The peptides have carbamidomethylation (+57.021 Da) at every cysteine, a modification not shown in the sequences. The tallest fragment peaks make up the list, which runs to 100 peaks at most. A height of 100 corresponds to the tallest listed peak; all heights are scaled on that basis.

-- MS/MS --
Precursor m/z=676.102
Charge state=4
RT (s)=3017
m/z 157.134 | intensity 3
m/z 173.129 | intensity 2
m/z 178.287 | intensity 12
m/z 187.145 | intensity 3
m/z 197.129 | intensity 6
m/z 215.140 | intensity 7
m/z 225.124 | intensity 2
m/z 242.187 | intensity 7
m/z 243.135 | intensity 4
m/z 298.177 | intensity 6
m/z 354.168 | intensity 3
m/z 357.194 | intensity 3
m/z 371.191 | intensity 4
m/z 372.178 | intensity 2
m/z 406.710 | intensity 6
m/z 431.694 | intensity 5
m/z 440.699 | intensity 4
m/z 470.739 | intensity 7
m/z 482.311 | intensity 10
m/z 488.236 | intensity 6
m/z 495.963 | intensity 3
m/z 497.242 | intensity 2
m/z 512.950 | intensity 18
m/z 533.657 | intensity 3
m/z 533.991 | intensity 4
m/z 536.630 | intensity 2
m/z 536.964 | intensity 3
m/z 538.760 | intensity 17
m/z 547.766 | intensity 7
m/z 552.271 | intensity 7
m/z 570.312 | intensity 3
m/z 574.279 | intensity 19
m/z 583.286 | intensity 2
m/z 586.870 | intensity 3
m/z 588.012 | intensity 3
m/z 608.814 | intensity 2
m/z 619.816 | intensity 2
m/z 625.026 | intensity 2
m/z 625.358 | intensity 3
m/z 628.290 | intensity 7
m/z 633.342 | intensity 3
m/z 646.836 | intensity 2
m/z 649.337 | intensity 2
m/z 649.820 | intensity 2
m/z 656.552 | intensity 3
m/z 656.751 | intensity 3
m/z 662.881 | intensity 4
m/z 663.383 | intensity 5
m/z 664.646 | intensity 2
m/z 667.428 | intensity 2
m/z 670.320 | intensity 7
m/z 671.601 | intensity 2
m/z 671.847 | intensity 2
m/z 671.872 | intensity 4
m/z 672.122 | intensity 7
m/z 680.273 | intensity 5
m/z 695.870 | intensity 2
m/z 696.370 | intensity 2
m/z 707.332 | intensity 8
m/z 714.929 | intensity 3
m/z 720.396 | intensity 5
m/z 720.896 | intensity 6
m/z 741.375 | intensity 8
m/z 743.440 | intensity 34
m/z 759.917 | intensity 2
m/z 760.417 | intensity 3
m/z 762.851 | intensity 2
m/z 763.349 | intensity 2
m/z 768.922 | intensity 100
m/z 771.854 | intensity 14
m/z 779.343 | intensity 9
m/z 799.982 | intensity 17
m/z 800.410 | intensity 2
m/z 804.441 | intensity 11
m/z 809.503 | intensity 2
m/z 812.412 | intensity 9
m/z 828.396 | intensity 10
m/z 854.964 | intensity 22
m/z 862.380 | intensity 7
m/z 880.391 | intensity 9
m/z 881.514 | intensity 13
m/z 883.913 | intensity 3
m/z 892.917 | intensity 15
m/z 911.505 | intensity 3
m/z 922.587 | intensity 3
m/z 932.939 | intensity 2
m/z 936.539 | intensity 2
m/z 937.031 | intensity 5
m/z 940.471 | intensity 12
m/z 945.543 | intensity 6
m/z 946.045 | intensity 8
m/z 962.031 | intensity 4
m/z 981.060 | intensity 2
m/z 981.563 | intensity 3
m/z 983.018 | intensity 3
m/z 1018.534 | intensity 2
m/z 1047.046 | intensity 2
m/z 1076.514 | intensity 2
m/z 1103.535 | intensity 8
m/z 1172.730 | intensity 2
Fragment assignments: 197.129 is y3^2 +FVK | 663.383 is y6 +AAQ | 662.881 is y12^2 | 720.396 is y13^2 +N(deam) | 768.922 is y14^2 +P | 512.950 is y14^3 | 804.441 is y15^2 +A | 536.630 is y15^3 | 854.964 is y16^2 +T | 570.312 is y16^3 | 911.505 is y17^2 +I | 962.031 is y18^2 +T | 760.417 is y21^3 +QEV | 680.273 is b5 | 779.343 is b6 +V | 880.391 is b7 +T | 759.917 is y14-H2O^2 | 862.380 is b7-H2O | 1076.514 is b9-H2O | 671.601 is precursor-H2O^4 | 671.847 is precursor-NH3^4 | 536.964 is y15^3 13C | 720.896 is y13^2 13C
Call: M(ox)FQQEVTITAPN(deam)GLHTRPAAQFVK, tentative, 40%; something else, tentative, 60%

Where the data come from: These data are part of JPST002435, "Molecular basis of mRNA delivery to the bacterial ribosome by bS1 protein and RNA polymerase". The origin of the sample is Escherichia coli. Sample details: fraction: peptide SEC fraction 8. Cleavage enzyme: trypsin. Spectra were recorded on Orbitrap Fusion Lumos using HCD fragmentation.